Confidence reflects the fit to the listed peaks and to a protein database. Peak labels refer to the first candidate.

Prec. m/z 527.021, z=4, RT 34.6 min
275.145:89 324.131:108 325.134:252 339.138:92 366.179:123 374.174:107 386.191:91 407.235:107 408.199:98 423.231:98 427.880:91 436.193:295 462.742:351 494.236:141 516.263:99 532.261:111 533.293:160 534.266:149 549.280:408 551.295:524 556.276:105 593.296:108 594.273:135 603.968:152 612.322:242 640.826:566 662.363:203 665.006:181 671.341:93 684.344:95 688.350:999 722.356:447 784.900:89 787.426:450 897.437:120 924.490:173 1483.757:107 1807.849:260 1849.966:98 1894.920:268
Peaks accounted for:
mz,ion
423.231,y3
551.295,y4
688.350,y5
787.426,y6
924.490,y7
462.742,y7 2+
612.322,y10 2+
640.826,y11 2+
722.356,y12 2+
1894.920,y16
549.280,b5
275.145,b5 2+
662.363,b6
533.293,y4-H2O
534.266,y4-NH3
532.261,b5-NH3
324.131,internal-GEH
366.179,internal-EHV
436.193,internal-PSHN
Plausible peptides:
1) LPSHNIYGLGEHVHQTFR: 99%
PTMs: none
Formula: C95H141N29O26
Matched intensity: 69%
Cleavages seen: 10 of 17
Precursor neutral mass: 2104.055 Da
Order taken from the database: L1-P2, S3-N5, L9-E11, T16-R18

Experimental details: Conditions of this sample: extract: PBS wash with protease inhibitors. Digestion: trypsin. MS instrument: timsTOF Pro.